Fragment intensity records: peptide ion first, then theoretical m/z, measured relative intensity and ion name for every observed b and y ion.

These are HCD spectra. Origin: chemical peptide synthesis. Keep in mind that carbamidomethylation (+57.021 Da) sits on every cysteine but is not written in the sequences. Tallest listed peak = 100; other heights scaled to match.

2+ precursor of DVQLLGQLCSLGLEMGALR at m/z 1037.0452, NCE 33
175.119;22% <y1>
215.103;10% <b2>
343.161;100% <b3>
416.262;8% <y4>
456.245;35% <b4>
547.302;18% <y5>
569.329;10% <b5>
676.345;14% <y6>
754.409;8% <b7>
789.429;9% <y7>
846.450;35% <y8>
959.534;13% <y9>
1046.566;35% <y10>
1206.597;57% <y11>
1319.681;55% <y12>
1447.740;13% <y13>
1504.761;85% <y14>
1617.845;23% <y15>

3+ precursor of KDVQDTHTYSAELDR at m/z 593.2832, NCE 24
175.119;14% <y1>
244.129;5% <b2>
343.198;3% <b3>
403.230;6% <y3>
412.698;19% <b7(2+)>
463.222;30% <b8(2+)>
477.730;3% <y8(2+)>
532.273;7% <y4>
544.754;14% <b9(2+)>
546.259;5% <y9(2+)>
586.283;48% <b5>
588.270;100% <b10(2+)>
596.783;77% <y10(2+)>
603.310;12% <y5>
623.789;5% <b11(2+)>
654.297;5% <y11(2+)>
687.331;5% <b6>
688.310;6% <b12(2+)>
690.342;42% <y6>
718.326;10% <y12(2+)>
767.860;20% <y13(2+)>
802.365;12% <b14(2+)>
824.390;9% <b7>
825.374;62% <y14(2+)>
853.405;32% <y7>
954.453;25% <y8>

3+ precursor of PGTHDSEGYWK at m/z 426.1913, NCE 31
147.113;69% <y1>
155.081;7% <b2>
197.098;60% <b4(2+)>
248.631;1% <y3(2+)>
254.611;100% <b5(2+)>
256.129;3% <b3>
298.127;40% <b6(2+)>
333.192;82% <y2>
362.648;13% <b7(2+)>
391.159;27% <b8(2+)>
393.188;22% <b4>
472.691;1% <b9(2+)>
496.255;12% <y3>
508.215;21% <b5>
511.222;56% <y8(2+)>
553.277;62% <y4>
561.746;8% <y9(2+)>
565.731;1% <b10(2+)>
590.257;53% <y10(2+)>
595.247;10% <b6>
682.320;22% <y5>
724.290;5% <b7>
769.352;38% <y6>
781.311;43% <b8>
884.378;31% <y7>
944.374;22% <b9>
1021.437;5% <y8>

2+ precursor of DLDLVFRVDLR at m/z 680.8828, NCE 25
175.119;3% <y1>
229.118;1% <b2>
288.203;100% <y2>
344.145;2% <b3>
403.230;1% <y3>
403.238;1% <y6(2+)>
457.229;2% <b4>
502.298;1% <y4>
509.314;12% <y8(2+)>
556.298;1% <b5>
566.827;1% <y9(2+)>
623.369;11% <y10(2+)>
805.468;1% <y6>
958.536;1% <b8>
1073.563;60% <b9>
1186.647;1% <b10>

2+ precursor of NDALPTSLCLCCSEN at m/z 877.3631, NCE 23
133.061;7% <y1>
230.077;26% <b2>
301.114;72% <b3>
414.198;48% <b4>
509.166;12% <y4>
669.197;16% <y5>
699.331;7% <b7>
782.281;8% <y6>
812.415;20% <b8>
942.311;29% <y7>
972.445;8% <b9>
1055.396;12% <y8>
1245.560;9% <b11>
1340.528;100% <y11>

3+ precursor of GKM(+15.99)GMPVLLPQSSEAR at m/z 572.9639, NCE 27
175.119;3% <y1>
186.124;4% <b2>
246.156;4% <y2>
261.114;1% <b5(2+)>
309.641;1% <b6(2+)>
339.164;1% <y6(2+)>
359.175;7% <b7(2+)>
375.199;1% <y3>
387.691;100% <y7(2+)>
415.717;11% <b8(2+)>
444.233;7% <y8(2+)>
462.231;6% <y4>
472.259;8% <b9(2+)>
520.785;1% <b10(2+)>
521.221;5% <b5>
549.263;25% <y5>
584.815;1% <b11(2+)>
598.835;1% <y11(2+)>
618.274;1% <b6>
628.331;1% <b12(2+)>
677.321;11% <y6>
717.342;6% <b7>
774.374;83% <y7>
830.426;25% <b8>
830.431;25% <y15(2+)>
887.458;5% <y8>
943.510;29% <b9>
1000.542;5% <y9>

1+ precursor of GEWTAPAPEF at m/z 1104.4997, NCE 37
166.086;4% <y1>
187.071;15% <b2>
295.129;11% <y2>
373.151;8% <b3>
392.182;100% <y3>
463.219;11% <y4>
474.198;5% <b4>
545.235;3% <b5>
560.271;4% <y5>
631.309;1% <y6>

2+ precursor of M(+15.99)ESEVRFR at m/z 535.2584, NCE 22
175.119;28% <y1>
277.085;14% <b2>
289.182;20% <y4(2+)>
397.219;100% <y6(2+)>
493.160;21% <b4>
577.357;42% <y4>
793.432;8% <y6>
895.398;17% <b7>

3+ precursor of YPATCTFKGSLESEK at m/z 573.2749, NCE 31
147.113;24% <y1>
261.123;13% <b2>
276.155;4% <y2>
332.160;2% <b3>
346.677;1% <y6(2+)>
363.187;14% <y3>
433.208;1% <b4>
439.235;6% <y8(2+)>
492.230;5% <y4>
512.769;2% <y9(2+)>
593.239;1% <b5>
605.314;3% <y5>
643.308;16% <y11(2+)>
692.346;15% <y6>
693.832;50% <y12(2+)>
721.835;1% <b13(2+)>
729.351;98% <y13(2+)>
749.368;35% <y7>
777.877;100% <y14(2+)>
841.355;1% <b7>
877.463;10% <y8>
1024.531;6% <y9>
1125.579;5% <y10>
1285.609;3% <y11>
1386.657;2% <y12>

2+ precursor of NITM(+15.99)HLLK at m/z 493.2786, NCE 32
147.113;31% <y1>
228.134;20% <b2>
260.197;13% <y2>
329.182;2% <b3>
373.281;6% <y3>
379.715;14% <y6(2+)>
436.257;9% <y7(2+)>
510.340;13% <y4>
657.375;12% <y5>
726.360;7% <b6>
758.423;100% <y6>
839.444;3% <b7>
871.507;1% <y7>

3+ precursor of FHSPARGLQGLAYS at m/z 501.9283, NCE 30
106.050;4% <y1>
235.113;4% <b4(2+)>
269.113;38% <y2>
285.135;100% <b2>
340.150;2% <y3>
372.167;29% <b3>
433.735;3% <b8(2+)>
497.764;14% <b9(2+)>
526.275;88% <b10(2+)>
582.817;76% <b11(2+)>
610.325;8% <y12(2+)>
618.336;81% <b12(2+)>
699.867;5% <b13(2+)>
866.463;4% <b8>
994.522;2% <b9>
1051.543;16% <b10>
1164.627;5% <b11>
1235.664;15% <b12>